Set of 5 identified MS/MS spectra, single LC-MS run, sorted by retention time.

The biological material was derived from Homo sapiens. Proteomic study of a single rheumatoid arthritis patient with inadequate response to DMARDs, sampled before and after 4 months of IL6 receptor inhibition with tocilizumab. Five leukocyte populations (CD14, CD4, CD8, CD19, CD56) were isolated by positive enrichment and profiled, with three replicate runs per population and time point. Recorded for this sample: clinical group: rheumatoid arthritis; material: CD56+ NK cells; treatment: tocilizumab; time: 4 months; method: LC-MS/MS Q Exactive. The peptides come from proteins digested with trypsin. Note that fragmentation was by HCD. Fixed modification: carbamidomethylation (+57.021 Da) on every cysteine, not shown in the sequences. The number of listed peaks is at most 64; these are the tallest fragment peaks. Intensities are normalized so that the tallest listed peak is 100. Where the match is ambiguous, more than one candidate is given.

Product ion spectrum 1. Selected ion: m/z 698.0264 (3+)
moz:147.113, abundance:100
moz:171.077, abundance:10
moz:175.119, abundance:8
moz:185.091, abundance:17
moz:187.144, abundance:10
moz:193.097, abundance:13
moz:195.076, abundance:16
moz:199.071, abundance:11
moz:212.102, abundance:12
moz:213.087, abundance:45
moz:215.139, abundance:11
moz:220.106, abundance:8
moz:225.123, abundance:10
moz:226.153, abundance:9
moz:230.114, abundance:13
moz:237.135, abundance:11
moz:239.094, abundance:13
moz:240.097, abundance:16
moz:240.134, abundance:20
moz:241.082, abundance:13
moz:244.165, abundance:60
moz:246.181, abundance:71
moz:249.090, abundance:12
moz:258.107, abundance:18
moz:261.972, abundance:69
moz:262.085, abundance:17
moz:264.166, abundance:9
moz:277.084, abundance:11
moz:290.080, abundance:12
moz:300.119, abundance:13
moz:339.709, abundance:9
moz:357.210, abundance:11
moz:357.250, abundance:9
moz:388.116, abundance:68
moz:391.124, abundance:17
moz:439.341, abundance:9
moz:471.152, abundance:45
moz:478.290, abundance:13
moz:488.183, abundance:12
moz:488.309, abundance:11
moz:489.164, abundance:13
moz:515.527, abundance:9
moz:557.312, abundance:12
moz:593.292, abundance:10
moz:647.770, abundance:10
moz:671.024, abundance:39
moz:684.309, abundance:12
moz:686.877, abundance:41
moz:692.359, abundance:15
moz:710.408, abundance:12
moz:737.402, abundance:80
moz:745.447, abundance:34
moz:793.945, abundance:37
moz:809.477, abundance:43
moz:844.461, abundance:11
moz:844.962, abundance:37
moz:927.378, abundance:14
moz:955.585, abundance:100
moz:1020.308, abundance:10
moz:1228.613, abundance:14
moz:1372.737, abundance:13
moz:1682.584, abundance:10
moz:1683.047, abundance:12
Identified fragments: 147.113 y1, 187.144 internal-TL-CO, 215.139 internal-TL, 226.153 internal-KP, 230.114 a2, 240.097 b2-H2O, 241.082 b2-NH3, 246.181 y2, 249.090 internal-M(ox)T, 258.107 b2, 262.085 internal-TC, 277.084 internal-EM(ox), 290.080 internal-CE, 357.210 y3-H2O, 388.116 b3-NH3, 478.290 y8^2+, 488.183 b4-H2O, 488.309 y4, 489.164 b4-NH3, 686.877 y11^2+, 692.359 precursor-NH3^3+, 710.408 internal-PIKELE, 737.402 y12^2+, 745.447 y6, 793.945 y13^2+, 844.461 y14^2+, 955.585 y8, 1372.737 y11
Possible identities: {"QEM(ox)TLTCEKPIKELEVK": "99%"}
Molecular formula: C89H154N22O31S2

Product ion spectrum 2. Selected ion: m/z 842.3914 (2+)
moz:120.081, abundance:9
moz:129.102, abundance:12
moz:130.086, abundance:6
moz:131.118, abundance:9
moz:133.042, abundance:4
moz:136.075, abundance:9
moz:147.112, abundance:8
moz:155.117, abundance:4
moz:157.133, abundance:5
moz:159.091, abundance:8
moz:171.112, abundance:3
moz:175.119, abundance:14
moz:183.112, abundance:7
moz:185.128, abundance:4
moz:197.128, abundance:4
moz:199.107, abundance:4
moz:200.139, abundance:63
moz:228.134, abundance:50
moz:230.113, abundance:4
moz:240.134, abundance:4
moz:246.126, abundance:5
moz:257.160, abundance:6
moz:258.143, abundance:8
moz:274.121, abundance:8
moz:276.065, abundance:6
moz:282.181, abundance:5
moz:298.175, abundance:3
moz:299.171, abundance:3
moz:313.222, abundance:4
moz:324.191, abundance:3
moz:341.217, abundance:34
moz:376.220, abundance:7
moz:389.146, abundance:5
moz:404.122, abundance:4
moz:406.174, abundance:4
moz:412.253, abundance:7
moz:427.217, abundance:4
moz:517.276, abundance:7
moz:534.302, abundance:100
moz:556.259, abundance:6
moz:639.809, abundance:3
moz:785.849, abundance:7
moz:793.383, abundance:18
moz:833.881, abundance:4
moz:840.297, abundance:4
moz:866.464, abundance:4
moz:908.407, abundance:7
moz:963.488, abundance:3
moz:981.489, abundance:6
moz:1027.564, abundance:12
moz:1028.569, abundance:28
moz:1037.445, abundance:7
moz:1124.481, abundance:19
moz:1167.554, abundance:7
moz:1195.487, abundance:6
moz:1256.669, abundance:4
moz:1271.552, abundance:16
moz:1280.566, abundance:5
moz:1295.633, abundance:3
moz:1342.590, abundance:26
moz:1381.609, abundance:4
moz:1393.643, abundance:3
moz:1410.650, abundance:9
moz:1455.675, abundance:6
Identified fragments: 120.081 imm. F, 136.075 imm. Y, 157.133 internal-IA-CO, 175.119 y1, 185.128 internal-IA, 200.139 a2, 228.134 b2, 257.160 y2-NH3, 313.222 a3, 324.191 b3-NH3, 341.217 b3, 412.253 b4, 517.276 y4-NH3, 534.302 y4, 793.383 y7, 908.407 y8, 1037.445 y9, 1124.481 y10, 1271.552 y11, 1342.590 y12, 1455.675 y13
Possible identities: {"NLIAFSEDGSDPYVR with an M+1 precursor": "90%"}
Molecular formula: C74H111N19O26

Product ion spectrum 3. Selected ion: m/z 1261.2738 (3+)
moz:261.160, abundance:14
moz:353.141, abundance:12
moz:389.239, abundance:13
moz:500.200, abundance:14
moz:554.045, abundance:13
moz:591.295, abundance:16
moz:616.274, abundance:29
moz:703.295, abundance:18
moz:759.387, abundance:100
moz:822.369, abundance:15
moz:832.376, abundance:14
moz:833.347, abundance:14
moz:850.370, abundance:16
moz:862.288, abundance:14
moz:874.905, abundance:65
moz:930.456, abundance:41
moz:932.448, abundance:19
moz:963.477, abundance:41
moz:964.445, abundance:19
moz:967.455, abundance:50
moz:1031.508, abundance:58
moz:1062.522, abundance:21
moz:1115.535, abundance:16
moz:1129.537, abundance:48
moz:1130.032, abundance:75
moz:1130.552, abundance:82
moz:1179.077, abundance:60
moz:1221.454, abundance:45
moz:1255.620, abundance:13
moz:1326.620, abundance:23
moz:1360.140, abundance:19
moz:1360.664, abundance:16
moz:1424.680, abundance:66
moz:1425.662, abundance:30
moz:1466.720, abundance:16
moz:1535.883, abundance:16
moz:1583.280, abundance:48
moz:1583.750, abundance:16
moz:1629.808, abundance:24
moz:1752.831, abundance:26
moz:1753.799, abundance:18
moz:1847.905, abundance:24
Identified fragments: 261.160 internal-FL, 389.239 y3, 500.200 internal-PASDE, 591.295 y5, 616.274 b5, 703.295 b6, 759.387 y7, 832.376 b7-H2O, 850.370 b7, 930.456 y9, 967.455 b17^2+, 1031.508 y10, 1062.522 b9, 1129.537 b20^2+, 1130.032 b20^2+ iso1, 1130.552 y11, 1179.077 b21^2+, 1360.140 y25^2+, 1424.680 y13, 1583.280 y29^2+, 1752.831 y32^2+, 1847.905 y17
Possible identities: {"YLSDHSFLVSQGDREQAPNLVYMVTGNPASDEIK with an M+1 precursor": "90%"}
Molecular formula: C165H254N44O56S

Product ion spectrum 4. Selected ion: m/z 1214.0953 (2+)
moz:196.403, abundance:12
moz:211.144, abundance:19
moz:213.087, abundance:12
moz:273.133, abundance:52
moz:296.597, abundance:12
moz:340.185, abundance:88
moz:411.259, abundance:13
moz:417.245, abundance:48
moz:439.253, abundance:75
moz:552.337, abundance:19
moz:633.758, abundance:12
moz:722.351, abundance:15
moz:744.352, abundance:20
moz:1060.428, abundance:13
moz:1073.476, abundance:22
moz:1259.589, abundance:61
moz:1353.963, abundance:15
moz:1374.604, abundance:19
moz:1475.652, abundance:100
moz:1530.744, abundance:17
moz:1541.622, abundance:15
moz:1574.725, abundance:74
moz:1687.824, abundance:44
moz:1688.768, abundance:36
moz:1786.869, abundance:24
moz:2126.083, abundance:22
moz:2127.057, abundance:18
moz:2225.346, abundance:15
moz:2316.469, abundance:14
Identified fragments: 211.144 internal-PL, 213.087 internal-PD, 273.133 a2, 340.185 internal-PLE, 417.245 y3, 439.253 internal-PLEV, 552.337 internal-PLEVL, 722.351 b6-NH3, 744.352 y6, 1073.476 y9, 1259.589 y11, 1374.604 y12, 1475.652 y13, 1574.725 y14, 1687.824 y15, 1786.869 y16, 2126.083 y19
Possible identities: {"NWPLEVLVTDSVQNSPDDLER with an M+1 precursor": "90%"}
Molecular formula: C105H164N28O38

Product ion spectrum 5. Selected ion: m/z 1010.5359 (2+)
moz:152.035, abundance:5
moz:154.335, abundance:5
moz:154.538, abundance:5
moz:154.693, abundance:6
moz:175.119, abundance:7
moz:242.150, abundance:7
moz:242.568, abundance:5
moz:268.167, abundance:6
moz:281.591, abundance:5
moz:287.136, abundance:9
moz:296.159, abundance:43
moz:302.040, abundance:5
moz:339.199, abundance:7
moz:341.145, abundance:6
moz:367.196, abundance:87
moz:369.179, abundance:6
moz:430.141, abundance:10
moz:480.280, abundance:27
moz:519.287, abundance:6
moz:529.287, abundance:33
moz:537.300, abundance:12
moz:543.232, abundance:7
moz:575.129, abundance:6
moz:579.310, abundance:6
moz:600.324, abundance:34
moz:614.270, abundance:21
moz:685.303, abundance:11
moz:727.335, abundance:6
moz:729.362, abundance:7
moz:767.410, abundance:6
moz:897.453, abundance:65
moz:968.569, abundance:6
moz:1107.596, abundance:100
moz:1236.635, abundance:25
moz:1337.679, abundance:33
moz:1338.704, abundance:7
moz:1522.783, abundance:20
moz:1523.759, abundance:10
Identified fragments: 175.119 y1, 242.150 b2, 287.136 internal-GQT, 296.159 b3-NH3, 367.196 b4-NH3, 369.179 internal-PAEA, 480.280 b5-NH3, 529.287 y4, 537.300 b6-NH3, 579.310 internal-PLPAEA, 600.324 y5, 729.362 y6, 897.453 y8, 1107.596 y10, 1236.635 y11, 1337.679 y12
Possible identities: {"QLAALGQTEPLPAEAPWAR with an M+1 precursor": "90%"}
Molecular formula: C91H143N25O27